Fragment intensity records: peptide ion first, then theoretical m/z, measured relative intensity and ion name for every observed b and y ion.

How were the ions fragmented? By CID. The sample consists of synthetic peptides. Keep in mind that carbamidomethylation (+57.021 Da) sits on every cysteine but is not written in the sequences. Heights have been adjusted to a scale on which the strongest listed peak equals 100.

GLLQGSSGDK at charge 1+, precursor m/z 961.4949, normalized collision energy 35
284.197 3 b3
319.161 8 y3
406.193 31 y4
412.255 6 b4
469.277 6 b5
493.225 30 y5
550.247 100 y6
556.309 7 b6
643.341 14 b7
678.305 27 y7
700.362 4 b8
791.389 74 y8
815.389 26 b9
904.473 4 y9

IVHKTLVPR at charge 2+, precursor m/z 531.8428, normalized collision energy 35
175.119 6 y1
272.172 7 y2
350.219 20 b3
357.237 2 y6++
371.240 6 y3
425.767 100 y7++
475.301 12 y8++
478.314 14 b4
484.324 11 y4
579.361 4 b5
585.372 44 y5
692.445 4 b6
713.467 30 y6
791.514 8 b7
850.526 9 y7
888.567 8 b8

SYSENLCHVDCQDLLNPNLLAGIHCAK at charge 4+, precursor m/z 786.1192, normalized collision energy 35
251.103 3 b2
338.135 1 b3
343.176 2 y6++
378.695 2 y7++
467.177 2 b4
474.262 2 y13+++
511.957 3 y14+++
515.240 3 y4
545.735 3 b9++
581.220 3 b5
592.986 2 y16+++
597.327 14 y11++
603.248 6 b10++
628.324 5 y5
646.329 12 y17+++
654.348 23 y12++
683.264 5 b11++
684.672 5 y18+++
685.345 9 y6
694.304 4 b6
710.890 46 y13++
717.694 4 y19+++
747.293 9 b12++
756.382 9 y7
763.381 3 y20+++
767.432 33 y14++
804.806 7 b13++
816.724 15 y21+++
824.946 25 y15++
854.335 19 b7
861.348 11 b14++
869.466 5 y8
888.975 14 y16++
892.433 19 y23+++
917.890 5 b15++
922.099 2 b24+++
935.447 13 y24+++
964.458 100 y25+++
968.990 8 y17++
974.912 2 b16++
975.442 6 b25+++
982.550 3 y9
991.394 2 b8
999.121 2 b26+++
1023.438 2 b17++
1026.504 4 y18++
1076.038 1 y19++
1080.460 6 b18++
1090.462 6 b9
1096.593 2 y10
1137.002 1 b19++
1193.646 1 y11
1205.489 4 b10
1257.573 1 b22++

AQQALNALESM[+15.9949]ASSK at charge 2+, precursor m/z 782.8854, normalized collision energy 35
234.145 4 y2
321.177 15 y3
328.162 9 b3
392.214 9 y4
399.199 15 b4
470.226 1 y9++
512.283 35 b5
527.248 3 y10++
539.249 14 y5
583.790 5 y11++
619.308 3 y12++
626.281 91 y6
683.338 54 y13++
697.363 30 b7
747.367 8 y14++
755.324 83 y7
810.447 22 b8
868.408 69 y8
939.445 77 y9
1026.521 8 b10
1053.488 100 y10
1166.572 40 y11
1173.557 10 b11
1237.609 30 y12
1244.594 14 b12
1331.626 14 b13
1365.668 19 y13
1418.658 7 b14

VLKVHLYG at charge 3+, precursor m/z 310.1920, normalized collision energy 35
213.160 9 b2
239.103 5 y2
289.195 2 b5++
294.661 12 y5++
345.737 6 b6++
352.187 1 y3
358.708 18 y6++
415.250 100 y7++
427.268 15 b7++
588.314 1 y5